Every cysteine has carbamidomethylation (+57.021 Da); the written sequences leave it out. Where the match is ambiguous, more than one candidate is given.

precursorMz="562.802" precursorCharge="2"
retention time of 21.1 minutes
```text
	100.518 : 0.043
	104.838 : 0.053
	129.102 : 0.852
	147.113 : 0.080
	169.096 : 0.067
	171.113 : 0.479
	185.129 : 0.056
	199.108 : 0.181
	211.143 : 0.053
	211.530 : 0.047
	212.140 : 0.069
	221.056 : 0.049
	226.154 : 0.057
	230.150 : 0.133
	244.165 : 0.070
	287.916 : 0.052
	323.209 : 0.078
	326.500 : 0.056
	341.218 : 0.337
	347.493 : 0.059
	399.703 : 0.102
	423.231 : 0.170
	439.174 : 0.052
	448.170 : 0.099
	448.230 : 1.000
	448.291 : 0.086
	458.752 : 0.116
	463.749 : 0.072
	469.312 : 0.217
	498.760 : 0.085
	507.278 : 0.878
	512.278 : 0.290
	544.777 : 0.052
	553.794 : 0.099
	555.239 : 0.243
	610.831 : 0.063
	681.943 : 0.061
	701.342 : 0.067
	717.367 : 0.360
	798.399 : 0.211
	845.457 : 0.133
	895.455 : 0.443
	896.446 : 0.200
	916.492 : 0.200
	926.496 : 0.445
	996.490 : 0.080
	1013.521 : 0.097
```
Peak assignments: 147.113: y1 +K, 244.165: y2 +P, 341.218: y3 +P, 701.342: y7, 798.399: y8 +P, 399.703: y8²⁺, 895.455: y9 +P, 448.230: y9²⁺, 996.490: y10 +T, 230.150: b2 +KT, 129.102: y1-H2O, 226.154: y2-H2O, 323.209: y3-H2O, 212.140: b2-H2O, 553.794: prec-H2O²⁺, 555.239: PPSSGE internal
Possible sequences: {"KTPPSSGEPPK": "high"}
Modifications: none | Molecular formula: C49H81N13O17 | Calculated mass: 1123.5873 Da | Share of listed intensity explained: 45% | Bond coverage: 7 of 10 | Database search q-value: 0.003 | Protein: Microtubule-associated protein tau (MAPT, P10636) | Residues: 497-507 | Termini: one end was not made by the enzyme | Stretches of unproven order: S5-E8

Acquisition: Derived from Homo sapiens. Sample details: material: recombinant tau 0N4R protein; genotype: wild type tau; treatment: PKA then SAPK4 phosphorylation. The protease here was trypsin. MS/MS acquired on Q Exactive.